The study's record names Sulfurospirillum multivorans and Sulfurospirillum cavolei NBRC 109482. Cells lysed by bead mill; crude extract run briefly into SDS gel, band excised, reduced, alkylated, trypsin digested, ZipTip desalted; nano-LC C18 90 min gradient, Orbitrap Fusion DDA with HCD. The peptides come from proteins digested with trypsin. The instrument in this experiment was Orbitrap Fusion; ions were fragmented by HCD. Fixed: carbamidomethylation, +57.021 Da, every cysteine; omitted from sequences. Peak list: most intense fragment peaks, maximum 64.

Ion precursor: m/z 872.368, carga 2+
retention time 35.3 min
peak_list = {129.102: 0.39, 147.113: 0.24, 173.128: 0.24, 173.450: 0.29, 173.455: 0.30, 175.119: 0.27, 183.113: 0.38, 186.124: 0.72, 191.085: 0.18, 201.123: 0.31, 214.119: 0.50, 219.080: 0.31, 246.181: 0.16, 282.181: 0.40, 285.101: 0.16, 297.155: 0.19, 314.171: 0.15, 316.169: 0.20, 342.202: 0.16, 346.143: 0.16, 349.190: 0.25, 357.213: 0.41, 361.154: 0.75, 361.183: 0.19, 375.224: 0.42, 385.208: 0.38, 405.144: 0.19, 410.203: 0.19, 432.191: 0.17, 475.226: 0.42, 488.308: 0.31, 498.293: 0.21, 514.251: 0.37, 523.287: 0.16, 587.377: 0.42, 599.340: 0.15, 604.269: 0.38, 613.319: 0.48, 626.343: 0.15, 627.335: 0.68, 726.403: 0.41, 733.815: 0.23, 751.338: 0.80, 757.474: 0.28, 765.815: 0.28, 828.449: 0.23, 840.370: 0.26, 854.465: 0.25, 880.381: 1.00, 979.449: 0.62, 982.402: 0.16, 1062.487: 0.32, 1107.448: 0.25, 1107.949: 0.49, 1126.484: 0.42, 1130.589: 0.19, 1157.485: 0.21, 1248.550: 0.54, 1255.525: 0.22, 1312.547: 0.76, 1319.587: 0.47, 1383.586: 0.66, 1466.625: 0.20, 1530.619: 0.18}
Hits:
- NVM[Oxidation]AGEM[Oxidation]VEFENGER (confidence 0.99)
PTMs: oxidation on M3 and oxidation on M7
Calculated monoisotopic mass: 1742.7240 Da
Share of listed intensity explained: 49%
Neutral mass: 1742.721 Da
Ion assignments: 175.12 y1+, 361.18 y3+, 475.23 y4+, 604.27 y5+, 751.34 y6+, 880.38 y7+, 979.45 y8+, 1126.48 y9+, 1255.53 y10+, 1312.55 y11+, 1383.59 y12+, 1530.62 y13+, 765.82 y13++, 214.12 b2+, 361.15 b3+, 432.19 b4+, 1062.49 y9-CH4SO+, 1248.55 y11-CH4SO+, 1319.59 y12-CH4SO+, 1466.63 y13-CH4SO+, 733.82 y13-CH4SO++, 297.16 b3-CH4SO+, 186.12 a2+, 840.37 p-CH4SO++, 405.14 int. M[Oxidation]AGE